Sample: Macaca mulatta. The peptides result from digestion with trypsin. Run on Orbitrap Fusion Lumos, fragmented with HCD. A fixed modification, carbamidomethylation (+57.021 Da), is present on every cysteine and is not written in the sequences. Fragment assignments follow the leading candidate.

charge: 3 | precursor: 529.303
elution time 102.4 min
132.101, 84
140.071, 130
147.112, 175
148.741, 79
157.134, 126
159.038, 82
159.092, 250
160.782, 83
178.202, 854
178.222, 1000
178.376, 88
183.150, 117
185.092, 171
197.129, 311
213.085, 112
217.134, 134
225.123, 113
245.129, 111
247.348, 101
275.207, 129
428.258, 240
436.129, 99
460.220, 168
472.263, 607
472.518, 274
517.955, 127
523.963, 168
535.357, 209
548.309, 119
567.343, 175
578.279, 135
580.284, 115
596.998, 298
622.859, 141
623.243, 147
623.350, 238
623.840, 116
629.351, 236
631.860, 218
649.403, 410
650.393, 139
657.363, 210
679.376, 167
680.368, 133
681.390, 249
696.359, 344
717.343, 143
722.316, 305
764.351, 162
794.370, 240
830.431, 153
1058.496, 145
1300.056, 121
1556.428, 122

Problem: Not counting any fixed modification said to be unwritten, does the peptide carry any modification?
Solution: Yes, it has cyclisation to pyroglutamate on the N-terminus.

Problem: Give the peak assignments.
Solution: 147.112 [y1], 275.207 [y2], 535.357 [y4], 649.403 [y5], 567.343 [y9(2+)], 631.860 [y10(2+)], 681.390 [y11(2+)], 225.123 [b2], 696.359 [b6], 622.859 [y10-H2O(2+)], 623.350 [y10-NH3(2+)], 197.129 [a2]

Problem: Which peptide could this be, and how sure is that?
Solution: [-17.0265]-QLVEKDLQNFLKK
Certainty: 0.99

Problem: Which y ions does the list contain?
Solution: y1, y2, y4, y5, y9, y10 and y11.

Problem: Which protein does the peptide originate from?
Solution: Protein S100 (S100A9, F7F8G8), residues 39 to 51.